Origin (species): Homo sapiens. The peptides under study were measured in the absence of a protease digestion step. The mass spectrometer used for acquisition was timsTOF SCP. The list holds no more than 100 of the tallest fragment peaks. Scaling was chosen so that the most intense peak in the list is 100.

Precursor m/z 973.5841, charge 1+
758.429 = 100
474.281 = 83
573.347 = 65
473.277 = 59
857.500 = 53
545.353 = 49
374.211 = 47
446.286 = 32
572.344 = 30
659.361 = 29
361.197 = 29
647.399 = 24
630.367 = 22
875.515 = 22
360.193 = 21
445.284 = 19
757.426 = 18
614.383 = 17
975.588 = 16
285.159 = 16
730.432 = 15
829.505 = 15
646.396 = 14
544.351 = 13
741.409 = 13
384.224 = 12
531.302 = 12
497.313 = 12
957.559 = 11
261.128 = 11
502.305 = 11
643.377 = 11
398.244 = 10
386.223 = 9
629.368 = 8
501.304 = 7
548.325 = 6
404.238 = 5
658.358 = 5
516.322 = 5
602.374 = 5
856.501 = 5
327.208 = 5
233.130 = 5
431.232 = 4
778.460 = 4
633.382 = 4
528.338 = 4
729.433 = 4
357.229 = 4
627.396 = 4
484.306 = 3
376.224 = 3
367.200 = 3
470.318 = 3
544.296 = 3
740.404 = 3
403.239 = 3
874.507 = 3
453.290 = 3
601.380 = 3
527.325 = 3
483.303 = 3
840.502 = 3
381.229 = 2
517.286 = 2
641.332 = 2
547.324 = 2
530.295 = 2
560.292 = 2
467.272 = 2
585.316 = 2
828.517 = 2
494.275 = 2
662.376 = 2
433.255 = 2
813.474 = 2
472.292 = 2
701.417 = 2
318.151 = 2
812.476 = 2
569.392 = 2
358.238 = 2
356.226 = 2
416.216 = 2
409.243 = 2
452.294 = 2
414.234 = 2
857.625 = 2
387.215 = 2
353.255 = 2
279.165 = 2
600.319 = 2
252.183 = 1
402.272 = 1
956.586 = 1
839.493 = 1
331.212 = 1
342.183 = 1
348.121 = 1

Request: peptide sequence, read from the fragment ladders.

The 1+ precursor at m/z 973.5841 corresponds to a neutral mass of 972.577 Da.

The y ions, taken from the C-terminus, build up from water plus a proton (19.018):
y(n) 501.304: +482.286 = an unread stretch
y(n) 614.383: +113.079 = L/I
y(n) 874.507: +260.124 = maybe L/I + M(+15.99), or P + Y; order not shown
MH+ - last y ion: 99.08 = V

b series, read from the N-terminus, starting from a proton (1.007):
b(n) 360.193: +359.186 = an unread stretch
b(n) 473.277: +113.084 = L/I
b(n) 572.344: +99.067 = V
b(n) 629.368: +57.024 = G
b(n) 757.426: +128.058 = Q
b(n) 856.501: +99.075 = V
MH+ less water exceeds the last b ion by 99.07, corresponding to V

Sequence with mass gaps: V[gap 260.124]LVGQVV. Each L may be isoleucine.

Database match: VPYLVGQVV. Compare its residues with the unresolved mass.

- PY: calculated 260.116, observed 260.124
The whole peptide comes to 972.564 Da, against 972.577 measured.

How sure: 99%
Identified fragments: 501.304 -> y(5); 614.383 -> y(6); 874.507 -> y(8); 360.193 -> b(3); 473.277 -> b(4); 572.344 -> b(5); 629.368 -> b(6); 757.426 -> b(7); 856.501 -> b(8); 327.208 -> y(3)-H2O; 384.224 -> y(4)-H2O; 740.404 -> b(7)-NH3; 445.284 -> a(4); 544.351 -> a(5); 601.380 -> a(6); 729.433 -> a(7); 285.159 -> int(VGQ); 374.211 -> int(PYL); 376.224 -> int(YLV); 398.244 -> int(LVGQ); 530.295 -> int(PYLVG); 658.358 -> int(PYLVGQ)